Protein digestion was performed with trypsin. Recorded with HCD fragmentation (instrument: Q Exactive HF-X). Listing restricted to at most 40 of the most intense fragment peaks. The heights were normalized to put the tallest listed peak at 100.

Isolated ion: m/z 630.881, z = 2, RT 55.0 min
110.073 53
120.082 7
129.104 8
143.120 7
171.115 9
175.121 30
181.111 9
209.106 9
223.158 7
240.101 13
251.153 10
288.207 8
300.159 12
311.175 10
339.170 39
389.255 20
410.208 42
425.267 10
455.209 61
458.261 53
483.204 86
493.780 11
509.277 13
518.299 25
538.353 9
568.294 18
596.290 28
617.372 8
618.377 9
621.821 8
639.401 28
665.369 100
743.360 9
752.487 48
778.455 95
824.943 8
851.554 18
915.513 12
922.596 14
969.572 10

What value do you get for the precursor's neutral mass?
Taking the proton mass 1.00728 off the m/z and then multiplying by 2 gives 1259.747 Da.

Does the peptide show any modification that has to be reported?
The answer is yes: cyclisation to pyroglutamate on the N-terminus.

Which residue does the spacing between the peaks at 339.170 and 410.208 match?
The observed gap, 71.038, agrees with the residue mass of alanine (A), 71.037.

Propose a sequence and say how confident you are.
[Gln->pyro-Glu]-QQVAVLTIHLR - 0.99

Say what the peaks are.
ion	m/z
imm. H	110.073
y1	175.121
b2	240.101
y2	288.207
a3	311.175
b3	339.170
b4	410.208
y3	425.267
b5	509.277
y4	538.353
y5	639.401
y6	752.487
y7	851.554
y8	922.596

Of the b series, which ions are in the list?
b2, b3, b4 and b5.

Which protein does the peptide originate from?
tRNA-dihydrouridine synthase (KIJ07_06425, A0ABS7V3Z0, Leuconostoc gelidum), residues 181 to 191; number of other genes with the same peptide: 2.

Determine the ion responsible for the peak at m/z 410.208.
The ion b4 accounts for m/z 410.208: the first 4 residues (QQVA), charge 1+.

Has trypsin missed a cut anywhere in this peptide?
It has none.